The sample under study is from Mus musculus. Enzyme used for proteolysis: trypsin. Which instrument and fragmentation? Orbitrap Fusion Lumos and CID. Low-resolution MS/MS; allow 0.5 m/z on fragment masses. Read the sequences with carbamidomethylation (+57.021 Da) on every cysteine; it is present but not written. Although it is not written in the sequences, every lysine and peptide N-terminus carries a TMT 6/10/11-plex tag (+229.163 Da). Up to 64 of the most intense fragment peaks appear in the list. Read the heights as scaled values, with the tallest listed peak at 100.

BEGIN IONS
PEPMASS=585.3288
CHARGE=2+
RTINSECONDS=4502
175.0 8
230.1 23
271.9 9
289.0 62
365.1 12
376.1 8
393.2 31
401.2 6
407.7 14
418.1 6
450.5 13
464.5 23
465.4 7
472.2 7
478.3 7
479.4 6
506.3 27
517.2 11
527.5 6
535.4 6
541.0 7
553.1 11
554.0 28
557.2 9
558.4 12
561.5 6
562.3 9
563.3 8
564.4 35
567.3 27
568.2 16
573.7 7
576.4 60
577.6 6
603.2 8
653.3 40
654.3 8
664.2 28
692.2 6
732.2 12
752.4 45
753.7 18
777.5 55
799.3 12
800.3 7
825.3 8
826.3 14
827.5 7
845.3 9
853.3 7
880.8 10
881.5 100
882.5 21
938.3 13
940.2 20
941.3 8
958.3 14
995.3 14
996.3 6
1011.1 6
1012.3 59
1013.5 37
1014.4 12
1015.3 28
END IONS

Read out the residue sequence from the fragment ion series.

The precursor, m/z 585.3288 with charge state 2+, has neutral mass 1168.643 Da.

y series (read from the C-terminus; start 19.018, water plus a proton):
y1 175.0: +156.0 = R
y? 289.0: +114.0 = tentatively N, or G + G
y? 418.1: +129.1 = E
y? 517.2: +99.1 = V
y? 664.2: +147.0 = F
y? 777.5: +113.3 = L/I
Between the last y ion and the whole peptide (MH+): 392.2 = Y with the terminal +229.16

With a proton (1.007) as the starting point, the b ladder from the N-terminus reads:
b1 393.2: +392.2 = Y with the terminal +229.16
b2 506.3: +113.1 = L/I
b3 653.3: +147.0 = F
b4 752.4: +99.1 = V
b5 881.5: +129.1 = E
From the final b ion to the full peptide (MH+, water subtracted): 270.1 = a gap that could be N + R

Result: YLFVE<114.0>R, incomplete where a mass is shown. L stands for leucine or isoleucine, which have the same mass.

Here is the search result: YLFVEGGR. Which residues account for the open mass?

- GG: calculated 114.043, observed 114.0
Peptide mass: 1168.644 Da (calculated).

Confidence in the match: 99%
Identified fragments: {"y_1": 175.0, "y_3": 289.0, "y_4": 418.1, "y_5": 517.2, "y_6": 664.2, "y_7": 777.5, "b_1": 393.2, "b_2": 506.3, "b_3": 653.3, "b_4": 752.4, "b_5": 881.5, "y_4-17": 401.2, "a_1": 365.1, "a_2": 478.3, "prec-18^2+": 576.4, "b_3 iso1": 654.3, "b_5 iso1": 882.5}